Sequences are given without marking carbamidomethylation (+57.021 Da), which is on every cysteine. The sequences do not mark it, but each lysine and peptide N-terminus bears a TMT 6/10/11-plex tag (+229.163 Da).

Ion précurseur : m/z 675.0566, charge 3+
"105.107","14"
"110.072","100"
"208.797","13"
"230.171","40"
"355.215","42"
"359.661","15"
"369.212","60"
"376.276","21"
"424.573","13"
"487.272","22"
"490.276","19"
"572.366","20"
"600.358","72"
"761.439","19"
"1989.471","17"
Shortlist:
* EQIHIEVALEQQK	99%
Mods: only the fixed ones
Molecular formula: C84[13C]8H153N21[15N]2O27
Calculated monoisotopic mass: 2022.1515 Da
Precursor error: -1.8 ppm
Explained intensity: 77%
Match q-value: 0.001
Taxon: Danio rerio
Precursor neutral mass: 2022.148 Da
Order taken from the database: E1-Q2, I5-E6, V7-L9, E10-Q12
Ion assignments: imm. H 110.072, cleaved tag 230.171, b4(2+) 369.212, y1 376.276, b2 487.272, b6(2+) 490.276, a3 572.366, b3 600.358, y4 761.439

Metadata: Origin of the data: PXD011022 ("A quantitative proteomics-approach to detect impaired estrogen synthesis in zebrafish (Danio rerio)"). Biological source: Danio rerio. Experimental condition: material: testis; time: 21 days exposure. Peptides were produced with trypsin as the protease. Instrument | Q Exactive.